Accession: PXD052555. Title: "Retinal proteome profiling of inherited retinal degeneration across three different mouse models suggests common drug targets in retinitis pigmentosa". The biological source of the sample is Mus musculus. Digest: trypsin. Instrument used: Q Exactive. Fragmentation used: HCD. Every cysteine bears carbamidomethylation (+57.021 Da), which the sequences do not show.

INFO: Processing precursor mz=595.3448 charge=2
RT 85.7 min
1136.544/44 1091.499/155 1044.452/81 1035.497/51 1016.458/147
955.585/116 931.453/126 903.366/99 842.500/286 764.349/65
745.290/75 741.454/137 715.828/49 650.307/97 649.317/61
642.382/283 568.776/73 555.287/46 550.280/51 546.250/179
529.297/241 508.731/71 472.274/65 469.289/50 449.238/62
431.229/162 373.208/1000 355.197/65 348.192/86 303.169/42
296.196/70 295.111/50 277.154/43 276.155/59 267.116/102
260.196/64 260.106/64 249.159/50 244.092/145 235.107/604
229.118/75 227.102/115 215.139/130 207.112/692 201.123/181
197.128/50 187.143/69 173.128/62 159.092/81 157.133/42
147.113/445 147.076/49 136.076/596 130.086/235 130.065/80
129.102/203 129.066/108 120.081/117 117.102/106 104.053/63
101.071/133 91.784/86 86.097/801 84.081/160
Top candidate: AYLTVLGVPEK - very high, 99%
Share of listed intensity explained: 71%
Protein match: Cell adhesion molecule 2 (Cadm2, Q8BLQ9)
Position in protein: 116-126
Taxon: Mus musculus
Ions assigned:
imm. K-NH3	84.081
imm. L/I	86.097
y1-H2O	129.102
y1-NH3	130.086
imm. Y	136.076
y1	147.113
internal TV-CO	173.128
internal LT-CO	187.143
internal VP	197.128
internal TV	201.123
a2	207.112
internal LT	215.139
internal PE	227.102
b2	235.107
internal YL-CO	249.159
y2	276.155
internal YL	277.154
b3	348.192
y3-H2O	355.197
y3	373.208
b4-H2O	431.229
b4	449.238
y9-H2O++	469.289
y4	472.274
y5	529.297
y6	642.382
y7	741.454
y8	842.500
y9	955.585